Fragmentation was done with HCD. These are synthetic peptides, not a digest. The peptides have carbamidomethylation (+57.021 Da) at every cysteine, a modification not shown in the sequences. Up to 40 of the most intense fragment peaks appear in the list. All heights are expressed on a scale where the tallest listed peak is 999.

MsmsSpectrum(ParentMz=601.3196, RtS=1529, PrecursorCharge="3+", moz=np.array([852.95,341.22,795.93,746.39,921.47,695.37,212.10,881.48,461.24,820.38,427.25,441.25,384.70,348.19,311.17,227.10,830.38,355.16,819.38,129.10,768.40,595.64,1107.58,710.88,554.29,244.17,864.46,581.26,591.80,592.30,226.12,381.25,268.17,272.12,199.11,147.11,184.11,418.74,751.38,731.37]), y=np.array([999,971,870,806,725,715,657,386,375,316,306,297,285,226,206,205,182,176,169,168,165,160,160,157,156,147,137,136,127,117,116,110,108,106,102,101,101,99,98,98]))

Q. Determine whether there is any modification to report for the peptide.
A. None.

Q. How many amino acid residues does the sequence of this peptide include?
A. The peptide has 16 residues.

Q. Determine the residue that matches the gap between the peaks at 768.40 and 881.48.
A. They sit 113.08 apart, and that matches leucine or isoleucine (L/I) (residue mass 113.08).

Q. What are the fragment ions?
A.
147.11: y1
244.17: y2
341.22: y3
695.37: y6
348.19: y6++
921.47: y8
461.24: y8++
710.88: y12++
746.39: y13++
795.93: y14++
852.95: y15++
212.10: b2
311.17: b3
768.40: b7
384.70: b7++
881.48: b8
441.25: b8++
1107.58: b10
554.29: b10++
731.37: b13++
129.10: y1-H2O
751.38: b7-NH3
864.46: b8-NH3
184.11: a2
595.64: prec-NH3+++
199.11: internal PE-CO
226.12: internal PQ
227.10: internal PE
355.16: internal EPQ
581.26: internal PEPQE

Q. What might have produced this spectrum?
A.
1. PNVAERTIPEPQEPPK (very strong)

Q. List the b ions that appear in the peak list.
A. b2, b3, b7, b8, b10 and b13.